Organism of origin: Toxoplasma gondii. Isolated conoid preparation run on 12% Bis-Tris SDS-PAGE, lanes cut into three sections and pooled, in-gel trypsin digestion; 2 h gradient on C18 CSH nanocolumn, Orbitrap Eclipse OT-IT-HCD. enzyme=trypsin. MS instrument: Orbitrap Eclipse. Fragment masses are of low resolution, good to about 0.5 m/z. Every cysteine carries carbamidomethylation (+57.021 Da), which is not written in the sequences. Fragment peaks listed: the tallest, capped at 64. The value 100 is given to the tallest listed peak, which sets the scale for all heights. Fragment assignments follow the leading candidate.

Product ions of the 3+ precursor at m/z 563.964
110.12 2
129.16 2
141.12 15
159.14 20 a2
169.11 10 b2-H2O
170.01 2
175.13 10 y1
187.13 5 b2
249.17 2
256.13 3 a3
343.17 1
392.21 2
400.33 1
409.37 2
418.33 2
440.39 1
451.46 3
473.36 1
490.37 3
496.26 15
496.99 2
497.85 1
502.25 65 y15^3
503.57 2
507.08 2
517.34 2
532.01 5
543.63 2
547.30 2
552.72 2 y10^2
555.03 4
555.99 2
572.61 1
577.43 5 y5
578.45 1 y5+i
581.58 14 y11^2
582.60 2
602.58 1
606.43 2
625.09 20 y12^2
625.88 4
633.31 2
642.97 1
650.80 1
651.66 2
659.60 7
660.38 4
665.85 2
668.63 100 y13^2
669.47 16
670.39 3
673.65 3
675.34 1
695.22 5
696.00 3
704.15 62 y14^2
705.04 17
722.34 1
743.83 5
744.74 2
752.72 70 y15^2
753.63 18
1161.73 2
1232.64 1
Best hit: SVPASSGGLNSRPAPHR
Estimated confidence: 99%
Not ruled out: none in contention
Chemical formula: C70H116N26O23
Calculated mass: 1688.8707 Da
Share of listed intensity explained: 68%
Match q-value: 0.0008
Protein: Uncharacterized protein (TGME49_234270, S8GEH3)
Location: 1495-1511
Species: Toxoplasma gondii